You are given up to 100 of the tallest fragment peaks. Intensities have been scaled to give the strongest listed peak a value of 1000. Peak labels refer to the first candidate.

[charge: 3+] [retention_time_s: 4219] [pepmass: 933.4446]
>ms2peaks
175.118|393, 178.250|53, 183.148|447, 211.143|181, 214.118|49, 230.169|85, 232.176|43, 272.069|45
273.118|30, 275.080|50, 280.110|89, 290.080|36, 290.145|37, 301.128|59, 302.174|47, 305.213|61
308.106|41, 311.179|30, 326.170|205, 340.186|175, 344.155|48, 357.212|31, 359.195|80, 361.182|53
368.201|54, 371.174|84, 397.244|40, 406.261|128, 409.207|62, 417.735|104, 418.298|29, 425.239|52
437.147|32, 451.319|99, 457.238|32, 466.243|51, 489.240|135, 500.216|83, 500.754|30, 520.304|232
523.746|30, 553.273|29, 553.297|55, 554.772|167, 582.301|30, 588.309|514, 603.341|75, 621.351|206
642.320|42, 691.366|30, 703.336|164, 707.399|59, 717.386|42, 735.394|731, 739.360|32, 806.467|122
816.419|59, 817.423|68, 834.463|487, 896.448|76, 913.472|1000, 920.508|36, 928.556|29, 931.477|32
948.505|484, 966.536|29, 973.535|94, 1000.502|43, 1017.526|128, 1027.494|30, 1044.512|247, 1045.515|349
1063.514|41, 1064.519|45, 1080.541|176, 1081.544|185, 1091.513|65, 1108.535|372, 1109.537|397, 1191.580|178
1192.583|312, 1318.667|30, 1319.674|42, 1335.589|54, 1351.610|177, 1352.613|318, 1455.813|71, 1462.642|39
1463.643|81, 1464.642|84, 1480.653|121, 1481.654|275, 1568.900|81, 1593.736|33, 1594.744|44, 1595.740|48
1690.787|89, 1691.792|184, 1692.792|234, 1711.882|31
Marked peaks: {"y1 +R": 175.118, "y2 +D": 290.145, "y3 +A": 361.182, "y4 +Q": 489.240, "y5 +V": 588.309, "y6 +D": 703.336, "y7 +L": 816.419, "y8 +P": 913.472, "y8^2": 457.238, "y9 +M": 1044.512, "y10 +F": 1191.580, "y11 +C[Carbamidomethyl]": 1351.610, "y12 +E": 1480.653, "y13 +I": 1593.736, "y14 +P": 1690.787, "b1 +[TMTpro]-T": 406.261, "b2 +N": 520.304, "b3 +T": 621.351, "b4 +N": 735.394, "b5 +V": 834.463, "b6 +N": 948.505, "b7 +C[Carbamidomethyl]": 1108.535, "b9 +PI": 1318.667, "y2-NH3": 273.118, "y3-NH3": 344.155, "y8-NH3": 896.448, "y9-NH3": 1027.494, "y12-H2O": 1462.642, "b3-H2O": 603.341, "b4-H2O": 717.386, "b6-NH3": 931.477, "b7-NH3": 1091.513, "a4": 707.399, "a5": 806.467, "a6": 920.508, "a7": 1080.541, "int(PI-CO)": 183.148, "int(PI)": 211.143, "int(NV)": 214.118, "int(EC[Carbamidomethyl]-H2O)": 272.069, "int(NC[Carbamidomethyl])": 275.080, "int(C[Carbamidomethyl]F-CO)": 280.110, "int(EC[Carbamidomethyl])": 290.080, "int(C[Carbamidomethyl]F)": 308.106, "int(PLD)": 326.170, "int(PIE)": 340.186, "int(C[Carbamidomethyl]PI)": 371.174, "int(PLDV)": 425.239, "int(EC[Carbamidomethyl]F)": 437.147, "int(C[Carbamidomethyl]PIE)": 500.216, "int(PLDVQ)": 553.297, "tag ion": 305.213, "a7 M+1": 1081.544, "b7 M+1": 1109.537, "b9 M+1": 1319.674, "y13 M+1": 1594.744, "y13 M+2": 1595.740}
Interpretation: [TMTpro]-TNTNVNC[Carbamidomethyl]PIEC[Carbamidomethyl]FMPLDVQADR (99%)
Monoisotopic mass: 2797.3158 Da
Precursor mass error: -1.4 ppm
Intensity explained: 71%
Backbone bonds with an ion: 20 of 20
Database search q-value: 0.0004
Source protein: Fibronectin (FN1, P02751)
Residues: 2452-2472
Protein's organism: Homo sapiens

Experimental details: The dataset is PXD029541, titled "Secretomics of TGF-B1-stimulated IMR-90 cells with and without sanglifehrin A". The analysed material came from Homo sapiens. Sample conditions: strain: IMR-90; material: lung fibroblast culture supernatant (secretome); method: TMT multiplexed, Orbitrap Fusion Lumos; extract: tryptic peptides. The peptides result from digestion with trypsin.